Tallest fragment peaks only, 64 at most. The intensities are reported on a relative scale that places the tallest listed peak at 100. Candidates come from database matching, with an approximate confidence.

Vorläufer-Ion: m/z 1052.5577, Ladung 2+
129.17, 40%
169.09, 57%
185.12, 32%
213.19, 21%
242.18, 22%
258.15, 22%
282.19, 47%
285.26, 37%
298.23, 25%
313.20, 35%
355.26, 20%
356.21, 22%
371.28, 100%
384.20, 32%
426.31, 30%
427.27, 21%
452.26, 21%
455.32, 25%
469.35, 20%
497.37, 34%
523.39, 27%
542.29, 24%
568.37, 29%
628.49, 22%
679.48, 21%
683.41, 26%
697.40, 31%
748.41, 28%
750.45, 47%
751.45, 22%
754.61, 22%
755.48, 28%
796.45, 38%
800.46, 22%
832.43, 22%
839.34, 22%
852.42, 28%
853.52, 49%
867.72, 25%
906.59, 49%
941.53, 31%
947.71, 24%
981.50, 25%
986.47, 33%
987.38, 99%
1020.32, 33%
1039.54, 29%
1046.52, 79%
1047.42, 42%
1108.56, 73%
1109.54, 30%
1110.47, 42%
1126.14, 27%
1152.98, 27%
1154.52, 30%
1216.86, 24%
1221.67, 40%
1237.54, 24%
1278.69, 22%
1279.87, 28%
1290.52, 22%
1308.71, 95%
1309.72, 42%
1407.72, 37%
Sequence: AILGAAAEVSLSDGVSTSSLQK
Certainty: 99%
Formula: C89H154N24O34; Theoretical neutral mass: 2103.1059 Da; Bonds covered: 12 of 21; Organism: Mus musculus; Neutral mass: 2103.101 Da; Residues the ladder does not order: A1-I2, S12-D13, G14-V15, S16-K22
Ion assignments:
750.45,y7
906.59,y9
1108.56,y11
1221.67,y12
1308.71,y13
1407.72,y14
185.12,b2
298.23,b3
355.26,b4
426.31,b5
497.37,b6
568.37,b7
697.40,b8
796.45,b9
129.17,y1-H2O
258.15,y2-NH3
371.28,y3-NH3
832.43,y8-NH3
679.48,b8-H2O
469.35,a6
751.45,y7 13C
1109.54,y11 13C
1309.72,y13 13C

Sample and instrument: Material from Mus musculus was analysed. Conditions of this sample: strain: TX1072 female embryonic stem cell line or derived clone; material: embryonic stem cell nuclear extract; extract: anti-FLAG immunoprecipitation, on-bead digest. Proteins were digested with trypsin. The spectra come from Orbitrap Fusion, and fragmentation was by HCD. Fragment tolerance: 0.5 m/z.